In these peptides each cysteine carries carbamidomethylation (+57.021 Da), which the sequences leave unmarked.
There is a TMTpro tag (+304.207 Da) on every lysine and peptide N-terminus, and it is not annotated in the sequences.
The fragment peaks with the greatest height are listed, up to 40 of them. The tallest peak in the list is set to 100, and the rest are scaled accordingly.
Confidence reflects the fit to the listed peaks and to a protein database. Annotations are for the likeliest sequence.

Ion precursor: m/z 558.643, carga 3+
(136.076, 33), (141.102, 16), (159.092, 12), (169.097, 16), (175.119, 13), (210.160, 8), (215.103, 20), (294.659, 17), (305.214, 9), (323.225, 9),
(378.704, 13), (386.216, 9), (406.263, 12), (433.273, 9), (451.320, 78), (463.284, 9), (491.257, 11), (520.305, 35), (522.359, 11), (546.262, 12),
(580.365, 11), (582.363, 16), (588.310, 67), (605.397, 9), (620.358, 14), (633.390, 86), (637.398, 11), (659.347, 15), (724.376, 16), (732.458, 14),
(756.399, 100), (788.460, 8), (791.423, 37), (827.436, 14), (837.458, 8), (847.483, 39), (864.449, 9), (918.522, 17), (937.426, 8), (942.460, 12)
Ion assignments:
756.399  y8
633.390  b4
588.310  y6
847.483  b6
520.305  b3
215.103  int. VD
294.659  y6++
918.522  b7
169.097  int. AP
141.102  int. AP-CO
659.347  y7
732.458  b5
827.436  y9
378.704  y8++
175.119  y1
942.460  y10
491.257  y5
305.214  cleaved tag
605.397  a4
386.216  y4-H2O
463.284  b2
837.458  p++
Proposed sequence: SAGLVDAPAPSAASR
Match probability: 99%
Modified residues: only the fixed ones
Monoisotopic mass: 1672.9069 Da
Matched intensity: 64%
Bond coverage: 10 of 14
Protein match: Synapsin-2 (Syn2, Q64332)
Position in protein: 98-112
Taxon: Mus musculus
Observed mass: 1672.907 Da
Residues whose order the peaks leave open: S1-A2, S11-S14

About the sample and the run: Organism(s): Mus musculus. The sample: extract: streptavidin-enriched biotinylated proteins; fraction: fraction 5. Proteolysis: trypsin. Fragment ions were generated by HCD.